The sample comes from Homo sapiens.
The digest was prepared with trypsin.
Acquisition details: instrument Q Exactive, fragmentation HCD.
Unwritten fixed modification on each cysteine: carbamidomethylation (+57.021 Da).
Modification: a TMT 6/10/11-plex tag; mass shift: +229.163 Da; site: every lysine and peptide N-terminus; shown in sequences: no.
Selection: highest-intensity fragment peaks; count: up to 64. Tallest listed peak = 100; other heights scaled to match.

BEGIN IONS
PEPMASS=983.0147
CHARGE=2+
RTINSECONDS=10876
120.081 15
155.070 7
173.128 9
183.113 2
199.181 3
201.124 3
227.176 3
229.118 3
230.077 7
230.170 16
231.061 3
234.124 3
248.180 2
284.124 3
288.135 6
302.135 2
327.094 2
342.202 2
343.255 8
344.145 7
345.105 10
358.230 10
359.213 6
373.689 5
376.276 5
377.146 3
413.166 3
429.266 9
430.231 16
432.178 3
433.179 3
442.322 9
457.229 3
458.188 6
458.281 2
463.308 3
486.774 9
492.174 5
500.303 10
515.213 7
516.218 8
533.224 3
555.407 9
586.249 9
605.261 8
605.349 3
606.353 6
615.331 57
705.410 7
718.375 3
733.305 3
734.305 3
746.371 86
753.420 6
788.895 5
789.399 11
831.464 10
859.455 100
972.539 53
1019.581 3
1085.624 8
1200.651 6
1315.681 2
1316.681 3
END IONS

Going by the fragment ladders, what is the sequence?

The neutral mass is 1964.015 Da for the 2+ precursor at m/z 983.0147.

b series, N-terminal end first, starting from the mass of a proton (1.007):
b1 358.230: +357.223 = Q with the terminal +229.16
b2 429.266: +71.036 = A
b3 500.303: +71.037 = A
b4 615.331: +115.028 = D
b5 746.371: +131.040 = M
b6 859.455: +113.084 = L/I
b7 972.539: +113.084 = L/I
b8 1085.624: +113.085 = L/I
b9 1200.651: +115.027 = D
b10 1315.681: +115.030 = D
What remains between the final b ion and the whole peptide (MH+, less water)? 631.33 = a gap, left open

Result: QAADMLLLDD<gap 631.33>, incomplete where a mass is shown. Any L could be I.

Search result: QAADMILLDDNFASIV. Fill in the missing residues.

Gap 631.33 -> NFASIV (631.333)
The whole peptide comes to 1964.013 Da, against 1964.015 measured.

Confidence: 99%
Ions assigned: 120.08 imm F; 173.13 int SI-CO; 183.11 int SI-H2O; 199.18 int IL-CO; 201.12 int SI; 227.18 int IL; 229.12 int LD; 230.08 int DN; 230.17 cleaved tag; 231.06 int DD; 342.20 int LLD; 344.15 int LDD; 345.11 int DDN; 358.23 b1; 377.15 int DNF; 429.27 b2; 457.23 int LLDD; 458.19 int LDDN; 492.17 int DDNF; 500.30 b3; 615.33 b4; 718.38 a5; 746.37 b5; 831.46 a6; 859.46 b6; 972.54 b7; 1085.62 b8; 1200.65 b9; 1315.68 b10; 1316.68 b10 iso1